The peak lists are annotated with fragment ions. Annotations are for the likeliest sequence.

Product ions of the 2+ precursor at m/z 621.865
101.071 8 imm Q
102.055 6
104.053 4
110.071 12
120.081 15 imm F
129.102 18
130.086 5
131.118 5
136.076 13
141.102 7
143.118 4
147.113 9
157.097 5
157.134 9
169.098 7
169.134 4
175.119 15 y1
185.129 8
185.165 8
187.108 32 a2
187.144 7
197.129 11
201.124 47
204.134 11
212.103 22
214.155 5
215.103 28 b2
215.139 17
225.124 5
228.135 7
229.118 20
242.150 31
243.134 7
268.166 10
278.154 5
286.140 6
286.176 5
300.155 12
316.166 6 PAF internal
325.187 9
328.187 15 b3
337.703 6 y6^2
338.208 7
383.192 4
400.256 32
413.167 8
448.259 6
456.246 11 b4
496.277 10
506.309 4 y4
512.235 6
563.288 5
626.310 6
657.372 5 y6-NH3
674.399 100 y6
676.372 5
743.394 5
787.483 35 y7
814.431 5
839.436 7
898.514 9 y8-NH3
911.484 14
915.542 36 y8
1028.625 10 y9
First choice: DVIQLPAFLAR (confidence 0.99)
Formula: C58H95N15O15; Theoretical neutral mass: 1241.7132 Da; Explained intensity: 41%; Bonds covered: 6 of 10; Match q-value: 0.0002; Measured neutral mass: 1241.715 Da; Peptide ends: one end was not made by the enzyme; Order not fixed by the main ion series: D1-V2, P6-A7, F8-A10

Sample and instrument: The digest was prepared with trypsin. Method used for fragmentation: HCD.